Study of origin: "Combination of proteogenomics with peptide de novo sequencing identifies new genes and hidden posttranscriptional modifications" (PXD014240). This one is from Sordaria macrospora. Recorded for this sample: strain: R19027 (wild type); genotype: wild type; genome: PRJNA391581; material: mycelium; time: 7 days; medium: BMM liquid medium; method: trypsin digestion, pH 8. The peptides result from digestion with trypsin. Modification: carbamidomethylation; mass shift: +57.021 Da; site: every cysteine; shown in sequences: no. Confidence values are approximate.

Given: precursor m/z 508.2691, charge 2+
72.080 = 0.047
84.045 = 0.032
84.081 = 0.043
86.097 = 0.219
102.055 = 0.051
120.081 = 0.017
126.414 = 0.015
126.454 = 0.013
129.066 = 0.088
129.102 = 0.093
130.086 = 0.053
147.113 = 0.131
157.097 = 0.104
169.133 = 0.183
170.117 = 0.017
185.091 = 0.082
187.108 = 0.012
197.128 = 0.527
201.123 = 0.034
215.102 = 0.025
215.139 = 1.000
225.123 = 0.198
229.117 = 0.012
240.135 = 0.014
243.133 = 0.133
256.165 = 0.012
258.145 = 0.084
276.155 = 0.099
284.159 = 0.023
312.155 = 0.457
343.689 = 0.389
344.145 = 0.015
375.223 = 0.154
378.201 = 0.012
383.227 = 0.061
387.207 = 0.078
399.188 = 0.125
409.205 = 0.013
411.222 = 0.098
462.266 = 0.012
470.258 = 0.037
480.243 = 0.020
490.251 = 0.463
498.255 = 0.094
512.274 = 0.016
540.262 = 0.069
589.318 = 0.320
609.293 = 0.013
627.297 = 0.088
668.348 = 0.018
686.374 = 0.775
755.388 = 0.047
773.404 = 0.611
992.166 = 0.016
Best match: EISPVDVEK, probability 99%
Mods: none; Molecular formula: C44H74N10O17; Monoisotopic mass: 1014.5233 Da; Precursor mass error: +0.3 ppm; Share of listed intensity explained: 93%; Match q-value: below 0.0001; Taxon: Sordaria macrospora
Peak identities: 147.113 = y1; 276.155 = y2; 375.223 = y3; 490.251 = y4; 589.318 = y5; 686.374 = y6; 343.689 = y6++; 773.404 = y7; 387.207 = y7++; 243.133 = b2; 129.102 = y1-H2O; 130.086 = y1-NH3; 258.145 = y2-H2O; 755.388 = y7-H2O; 378.201 = y7-H2O++; 225.123 = b2-H2O; 312.155 = b3-H2O; 409.205 = b4-H2O; 102.055 = a1; 215.139 = a2; 157.097 = internal SP-CO; 169.133 = internal PV-CO; 185.091 = internal SP; 187.108 = internal VD-CO; 197.128 = internal PV; 201.123 = internal IS; 215.102 = internal VD; 229.117 = internal VE; 284.159 = internal SPV; 344.145 = internal DVE; 399.188 = internal SPVD; 411.222 = internal PVDV; 540.262 = internal PVDVE; 72.080 = imm(V); 84.045 = imm(E-H2O); 84.081 = imm(K-NH3); 86.097 = imm(L/I)